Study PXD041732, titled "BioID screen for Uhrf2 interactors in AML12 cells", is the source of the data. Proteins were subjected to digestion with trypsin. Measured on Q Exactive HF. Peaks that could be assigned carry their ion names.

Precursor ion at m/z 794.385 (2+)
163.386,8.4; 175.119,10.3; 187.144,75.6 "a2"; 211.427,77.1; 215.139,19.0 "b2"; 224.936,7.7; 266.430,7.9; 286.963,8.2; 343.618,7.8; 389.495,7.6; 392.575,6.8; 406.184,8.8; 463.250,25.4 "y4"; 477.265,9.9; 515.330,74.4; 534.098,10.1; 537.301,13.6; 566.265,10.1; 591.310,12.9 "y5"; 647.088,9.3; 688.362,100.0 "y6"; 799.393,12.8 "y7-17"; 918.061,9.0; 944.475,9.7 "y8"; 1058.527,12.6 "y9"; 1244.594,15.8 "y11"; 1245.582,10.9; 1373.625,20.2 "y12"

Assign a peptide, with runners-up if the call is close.
TIEGENQQPQSQTK (very high, 99%)

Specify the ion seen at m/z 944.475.
Peak m/z 944.475 -> y8: the last 8 residues (QQPQSQTK), charge 1+.

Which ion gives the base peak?
The annotation at m/z 688.362 is y6, which stands for the last 6 residues (PQSQTK), charge 1+.

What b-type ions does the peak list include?
b2.

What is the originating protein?
Caspase recruitment domain family, member 6 (Card6, E9PWH2), residues 664 to 677.